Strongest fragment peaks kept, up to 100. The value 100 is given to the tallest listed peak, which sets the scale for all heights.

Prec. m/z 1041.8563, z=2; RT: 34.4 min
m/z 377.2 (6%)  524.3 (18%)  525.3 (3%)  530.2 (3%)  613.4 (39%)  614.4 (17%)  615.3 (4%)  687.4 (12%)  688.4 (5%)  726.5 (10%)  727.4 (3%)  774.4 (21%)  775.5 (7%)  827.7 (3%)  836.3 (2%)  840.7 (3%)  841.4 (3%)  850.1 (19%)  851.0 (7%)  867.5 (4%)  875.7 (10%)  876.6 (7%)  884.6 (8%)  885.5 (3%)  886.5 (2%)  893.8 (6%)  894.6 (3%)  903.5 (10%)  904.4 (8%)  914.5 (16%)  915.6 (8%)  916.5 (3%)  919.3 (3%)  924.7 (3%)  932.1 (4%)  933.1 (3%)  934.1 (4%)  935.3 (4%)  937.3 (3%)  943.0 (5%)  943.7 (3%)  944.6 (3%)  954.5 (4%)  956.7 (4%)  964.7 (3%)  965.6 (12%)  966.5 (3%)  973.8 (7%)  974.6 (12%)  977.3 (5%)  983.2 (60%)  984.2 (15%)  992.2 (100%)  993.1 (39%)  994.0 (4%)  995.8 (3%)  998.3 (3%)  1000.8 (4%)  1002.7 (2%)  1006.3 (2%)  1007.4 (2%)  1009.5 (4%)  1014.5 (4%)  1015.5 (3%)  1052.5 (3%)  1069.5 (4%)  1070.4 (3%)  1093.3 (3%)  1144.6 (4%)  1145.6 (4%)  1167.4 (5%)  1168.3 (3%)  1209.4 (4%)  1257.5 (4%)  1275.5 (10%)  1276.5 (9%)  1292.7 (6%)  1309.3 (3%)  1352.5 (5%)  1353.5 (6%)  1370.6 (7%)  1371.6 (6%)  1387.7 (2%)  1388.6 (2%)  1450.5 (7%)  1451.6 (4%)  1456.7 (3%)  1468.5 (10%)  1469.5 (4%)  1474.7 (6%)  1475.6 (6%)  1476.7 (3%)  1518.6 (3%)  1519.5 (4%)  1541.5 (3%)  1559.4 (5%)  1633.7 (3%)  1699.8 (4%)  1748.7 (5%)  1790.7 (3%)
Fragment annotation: [(774.4, "y6"), (524.3, "y4"), (687.4, "y5"), (903.5, "y7"), (1275.5, "y9"), (1276.5, "y9 iso1"), (775.5, "y6 iso1"), (377.2, "y3"), (688.4, "y5 iso1"), (1748.7, "y12"), (1559.4, "b11"), (1014.5, "y8-H2O"), (1519.5, "y10 iso1"), (1257.5, "y9-H2O"), (1541.5, "b11-H2O"), (1518.6, "y10"), (1309.3, "b9"), (525.3, "y4 iso1"), (1633.7, "y11")]
Putative peptide: GYNDDY[Phospho]Y[Phospho]EESYFTTR
Certainty: 0.98
Competing matches: -
Modifications: phosphorylation on Y6 and phosphorylation on Y7
Precursor mass error: +0.5 ppm
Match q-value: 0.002
Species: Homo sapiens
Stretches of unproven order: G1-N3, Y7-E8, T13-R15

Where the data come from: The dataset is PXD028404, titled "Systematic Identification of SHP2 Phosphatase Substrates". The sample analysed here came from Homo sapiens. Recorded for this sample: strain: HEK293 SHP2 knockout; material: cells; genotype: SHP2 C459S/D425A substrate-trapping mutant; treatment: EGF; extract: SHP2 substrate-trap immunoprecipitation, PolyMAC phosphopeptide enrichment. Peptides were produced with trypsin as the protease. Fragmentation by CID; spectra measured on LTQ Orbitrap Velos. Expect fragment mass errors of up to 0.5 m/z.